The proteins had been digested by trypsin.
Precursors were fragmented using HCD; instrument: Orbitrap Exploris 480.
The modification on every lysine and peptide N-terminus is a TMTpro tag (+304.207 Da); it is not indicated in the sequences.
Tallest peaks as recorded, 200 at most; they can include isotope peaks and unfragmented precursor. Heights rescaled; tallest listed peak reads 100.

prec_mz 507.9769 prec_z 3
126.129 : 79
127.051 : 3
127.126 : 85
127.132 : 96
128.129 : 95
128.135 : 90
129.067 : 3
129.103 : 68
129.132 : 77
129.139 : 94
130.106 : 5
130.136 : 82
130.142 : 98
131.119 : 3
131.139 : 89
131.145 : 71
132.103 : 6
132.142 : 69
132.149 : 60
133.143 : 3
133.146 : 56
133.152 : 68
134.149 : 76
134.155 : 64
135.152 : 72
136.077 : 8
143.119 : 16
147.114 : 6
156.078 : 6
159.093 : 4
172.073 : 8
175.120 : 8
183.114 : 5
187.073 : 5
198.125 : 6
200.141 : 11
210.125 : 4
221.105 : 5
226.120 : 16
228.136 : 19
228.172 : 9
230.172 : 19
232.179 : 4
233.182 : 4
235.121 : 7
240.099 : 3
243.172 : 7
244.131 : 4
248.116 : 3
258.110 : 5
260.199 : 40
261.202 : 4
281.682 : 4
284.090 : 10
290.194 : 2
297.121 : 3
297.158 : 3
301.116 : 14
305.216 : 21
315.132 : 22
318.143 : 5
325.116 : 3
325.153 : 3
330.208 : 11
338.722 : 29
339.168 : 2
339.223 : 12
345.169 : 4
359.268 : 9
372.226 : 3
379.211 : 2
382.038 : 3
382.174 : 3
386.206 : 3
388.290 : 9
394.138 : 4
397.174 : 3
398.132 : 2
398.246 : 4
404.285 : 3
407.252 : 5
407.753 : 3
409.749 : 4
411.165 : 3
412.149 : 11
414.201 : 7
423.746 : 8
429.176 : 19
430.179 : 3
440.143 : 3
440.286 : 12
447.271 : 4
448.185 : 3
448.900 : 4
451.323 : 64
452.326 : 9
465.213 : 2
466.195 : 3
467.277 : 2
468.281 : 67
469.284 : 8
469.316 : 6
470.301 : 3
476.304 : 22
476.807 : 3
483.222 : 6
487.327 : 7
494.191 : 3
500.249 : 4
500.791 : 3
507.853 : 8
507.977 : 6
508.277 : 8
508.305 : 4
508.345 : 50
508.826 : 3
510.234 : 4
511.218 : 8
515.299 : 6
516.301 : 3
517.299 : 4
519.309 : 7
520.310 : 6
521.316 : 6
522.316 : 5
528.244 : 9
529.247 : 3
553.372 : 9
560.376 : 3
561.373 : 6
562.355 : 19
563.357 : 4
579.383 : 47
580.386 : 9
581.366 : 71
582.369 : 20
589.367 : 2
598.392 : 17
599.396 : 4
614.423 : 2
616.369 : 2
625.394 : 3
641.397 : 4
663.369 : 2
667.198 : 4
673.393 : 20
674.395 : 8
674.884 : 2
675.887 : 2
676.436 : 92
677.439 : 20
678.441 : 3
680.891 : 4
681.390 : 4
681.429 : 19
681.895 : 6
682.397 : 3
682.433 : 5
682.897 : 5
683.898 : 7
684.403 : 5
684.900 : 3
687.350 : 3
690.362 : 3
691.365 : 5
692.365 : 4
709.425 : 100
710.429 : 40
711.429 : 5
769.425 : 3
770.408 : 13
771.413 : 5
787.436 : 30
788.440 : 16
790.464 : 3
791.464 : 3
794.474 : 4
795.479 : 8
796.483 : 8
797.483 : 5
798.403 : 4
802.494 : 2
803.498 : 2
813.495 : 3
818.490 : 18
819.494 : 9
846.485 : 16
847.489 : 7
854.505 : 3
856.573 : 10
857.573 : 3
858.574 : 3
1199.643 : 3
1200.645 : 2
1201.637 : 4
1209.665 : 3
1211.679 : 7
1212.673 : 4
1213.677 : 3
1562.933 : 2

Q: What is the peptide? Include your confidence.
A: YLQHPQK - confident

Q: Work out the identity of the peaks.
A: reporter ion at 126.129, reporter ion at 127.126, reporter ion at 127.132, reporter ion at 128.129, reporter ion at 128.135, reporter ion at 129.132, reporter ion at 129.139, reporter ion at 130.136, reporter ion at 130.142, reporter ion at 131.139, reporter ion at 131.145, reporter ion at 132.142, reporter ion at 132.149, reporter ion at 133.143, reporter ion at 133.146, reporter ion at 133.152, reporter ion at 134.149, reporter ion at 134.155, reporter ion at 135.152, immonium Y at 136.077, internal-PQ-CO at 198.125, internal-PQ at 226.120, internal-HP at 235.121, y2-NH3++ at 281.682, y2++ at 290.194, cleaved tag at 305.216, y3-NH3++ at 330.208, y3++ at 338.722, y3++ 13C at 339.223, internal-LQH at 379.211, y4++ at 407.252, y4++ 13C at 407.753, b4++ at 423.746, a1 at 440.286, y1 at 451.323, y1 13C at 452.326, b1 at 468.281, b1 13C at 469.284, prec+++ at 507.977, y6-NH3++ at 519.309, a2 at 553.372, y2-H2O at 561.373, y2-NH3 at 562.355, y2-NH3 13C at 563.357, y2 at 579.383, y2 13C at 580.386, b2 at 581.366, b2 13C at 582.369, y3 at 676.436, y3 13C at 677.439, y3 13C2 at 678.441, a3 at 681.429, a3 13C at 682.433, b3 at 709.425, b3 13C at 710.429, b3 13C2 at 711.429, y4 at 813.495, a4 at 818.490, a4 13C at 819.494, b4 at 846.485, b4 13C at 847.489

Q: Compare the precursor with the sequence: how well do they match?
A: The computed m/z is 507.9726; the error is therefore +8.4 ppm.